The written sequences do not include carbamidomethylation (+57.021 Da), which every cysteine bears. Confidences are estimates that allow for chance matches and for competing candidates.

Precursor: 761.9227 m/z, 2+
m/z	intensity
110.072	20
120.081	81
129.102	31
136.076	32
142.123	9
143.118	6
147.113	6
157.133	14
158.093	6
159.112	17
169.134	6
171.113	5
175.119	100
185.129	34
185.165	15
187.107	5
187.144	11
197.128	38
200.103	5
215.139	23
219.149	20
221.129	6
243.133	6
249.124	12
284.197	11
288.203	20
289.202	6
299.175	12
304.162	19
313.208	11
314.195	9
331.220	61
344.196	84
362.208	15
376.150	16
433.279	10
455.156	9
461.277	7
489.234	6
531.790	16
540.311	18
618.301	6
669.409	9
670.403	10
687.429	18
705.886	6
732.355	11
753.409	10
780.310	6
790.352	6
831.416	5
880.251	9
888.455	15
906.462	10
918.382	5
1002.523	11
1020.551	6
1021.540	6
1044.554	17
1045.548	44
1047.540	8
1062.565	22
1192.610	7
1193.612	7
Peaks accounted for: 175.119 is y1 +R, 331.220 is y2 +R, 687.429 is y5 +IKD, 1062.565 is y8 +PYD, 531.790 is y8++, 215.139 is b2 +IT, 362.208 is b3 +F, 461.277 is b4 +V, 158.093 is y1-NH3, 313.208 is y2-H2O, 314.195 is y2-NH3, 669.409 is y5-H2O, 670.403 is y5-NH3, 1044.554 is y8-H2O, 1045.548 is y8-NH3, 197.128 is b2-H2O, 344.196 is b3-H2O, 187.144 is a2, 433.279 is a4, 753.409 is p-NH3++, 221.129 is internal TF-CO, 249.124 is internal TF, 376.150 is internal PYD, 489.234 is internal PYDI, 732.355 is internal PYDIKD, 120.081 is imm F, 136.076 is imm Y
Candidates, best first:
* ITFVPYDIKDRR - confident, 99%
Modified residues: none
Error: +0.3 ppm
Cleavages seen: 6 of 11
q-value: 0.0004
Taxon: Elysia crispata
Observed mass: 1521.831 Da
Residues the ladder does not order: I1-T2, P5-D7, I8-D10

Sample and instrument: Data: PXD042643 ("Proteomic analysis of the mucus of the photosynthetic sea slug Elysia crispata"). Sample organism: Elysia crispata. Experimental condition: material: mucus; time: adult. Enzymatic digestion was performed using trypsin. Instrument used: Q Exactive. Fragmentation used: HCD.